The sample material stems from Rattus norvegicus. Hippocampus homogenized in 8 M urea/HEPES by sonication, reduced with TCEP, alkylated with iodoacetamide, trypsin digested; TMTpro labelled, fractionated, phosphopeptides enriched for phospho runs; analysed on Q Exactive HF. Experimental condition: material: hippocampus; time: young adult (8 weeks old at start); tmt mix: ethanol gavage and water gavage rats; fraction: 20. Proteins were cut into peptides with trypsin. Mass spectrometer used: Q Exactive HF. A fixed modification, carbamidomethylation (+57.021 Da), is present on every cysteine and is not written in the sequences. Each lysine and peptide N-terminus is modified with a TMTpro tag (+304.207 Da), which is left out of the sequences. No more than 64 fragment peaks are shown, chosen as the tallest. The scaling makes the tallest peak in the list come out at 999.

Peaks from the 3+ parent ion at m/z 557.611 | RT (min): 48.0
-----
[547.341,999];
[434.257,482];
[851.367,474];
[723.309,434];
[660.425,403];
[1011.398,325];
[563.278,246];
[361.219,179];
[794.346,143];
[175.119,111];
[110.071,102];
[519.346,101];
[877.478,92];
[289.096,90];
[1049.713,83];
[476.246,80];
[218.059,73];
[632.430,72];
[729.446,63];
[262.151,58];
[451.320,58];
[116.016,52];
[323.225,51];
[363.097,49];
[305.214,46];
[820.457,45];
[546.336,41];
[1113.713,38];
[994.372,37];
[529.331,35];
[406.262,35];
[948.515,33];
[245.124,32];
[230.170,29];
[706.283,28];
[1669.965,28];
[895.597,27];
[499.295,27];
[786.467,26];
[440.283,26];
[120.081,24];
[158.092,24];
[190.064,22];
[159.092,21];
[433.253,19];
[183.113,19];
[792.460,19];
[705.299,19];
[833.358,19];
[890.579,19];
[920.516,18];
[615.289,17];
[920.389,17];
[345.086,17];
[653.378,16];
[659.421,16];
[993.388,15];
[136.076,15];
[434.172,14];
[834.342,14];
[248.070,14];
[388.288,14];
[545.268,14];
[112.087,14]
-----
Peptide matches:
1. ELICGACSDVSR | very strong, 99%
Molecular formula: C61[13C]7H116N18[15N]2O24S2
Calculated mass: 1669.8088 Da
Explained intensity: 85%
Cleavages seen: 11 of 11
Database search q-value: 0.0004
Neutral mass: 1669.811 Da
Residues whose order the peaks leave open: none
Peaks accounted for:
112.09,immonium R-NH3
158.09,y1-NH3
175.12,y1
190.06,int. CG-CO
218.06,int. CG
245.12,y2-NH3
248.07,int. CS
262.15,y2
289.10,int. CGA
305.21,intact tag
345.09,int. CSD-H2O
361.22,y3
363.10,int. CSD
406.26,a1
434.26,b1
476.25,y4
519.35,a2
529.33,b2-H2O
545.27,y5-H2O
547.34,b2
563.28,y5
632.43,a3
660.43,b3
705.30,y6-H2O
706.28,y6-NH3
723.31,y6
792.46,a4
794.35,y7
820.46,b4
833.36,y8-H2O
834.34,y8-NH3
851.37,y8
877.48,b5
920.52,a6
948.52,b6
993.39,y9-H2O
994.37,y9-NH3
1011.40,y9